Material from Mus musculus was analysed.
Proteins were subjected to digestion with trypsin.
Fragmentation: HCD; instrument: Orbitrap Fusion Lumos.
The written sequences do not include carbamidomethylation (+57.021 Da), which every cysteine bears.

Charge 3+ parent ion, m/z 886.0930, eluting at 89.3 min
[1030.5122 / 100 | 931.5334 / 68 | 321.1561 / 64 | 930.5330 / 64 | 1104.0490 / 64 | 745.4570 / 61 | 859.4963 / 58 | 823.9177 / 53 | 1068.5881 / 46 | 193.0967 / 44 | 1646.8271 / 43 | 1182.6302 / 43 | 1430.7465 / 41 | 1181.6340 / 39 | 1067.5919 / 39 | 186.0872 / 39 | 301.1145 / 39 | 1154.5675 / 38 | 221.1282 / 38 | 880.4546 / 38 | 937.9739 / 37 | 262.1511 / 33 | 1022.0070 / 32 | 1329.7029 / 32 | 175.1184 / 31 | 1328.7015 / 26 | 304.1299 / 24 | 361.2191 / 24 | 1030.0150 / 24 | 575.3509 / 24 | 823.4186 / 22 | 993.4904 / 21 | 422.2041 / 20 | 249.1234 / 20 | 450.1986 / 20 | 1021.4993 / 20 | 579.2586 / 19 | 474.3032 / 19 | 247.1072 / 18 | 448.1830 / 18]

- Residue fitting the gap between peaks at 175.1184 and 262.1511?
  Gap 87.0327: serine (S), residue mass 87.0320.

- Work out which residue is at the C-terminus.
  Arginine, i.e. R.

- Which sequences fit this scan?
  {"GAGYTFGQDISETFN[Deamidated]HANGLTLVSR": 0.90}

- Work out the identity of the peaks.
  [(175.1184, "y1"), (186.0872, "b3"), (221.1282, "int. TF-CO"), (249.1234, "int. TF"), (262.1511, "y2"), (301.1145, "int. GQD"), (361.2191, "y3"), (422.2041, "a5"), (448.1830, "int. FGQD"), (450.1986, "b5"), (474.3032, "y4"), (575.3509, "y5"), (579.2586, "b6-H2O"), (745.4570, "y7"), (823.9177, "y15^2"), (859.4963, "y8"), (880.4546, "y16^2"), (930.5330, "y9"), (931.5334, "y9 13C"), (937.9739, "y17^2"), (993.4904, "y18-NH3^2"), (1021.4993, "y19-H2O^2"), (1022.0070, "y19-NH3^2"), (1030.5122, "y19^2"), (1067.5919, "y10"), (1068.5881, "y10 13C"), (1104.0490, "y20^2"), (1154.5675, "y21^2"), (1182.6302, "y11"), (1329.7029, "y12"), (1430.7465, "y13"), (1646.8271, "y15")]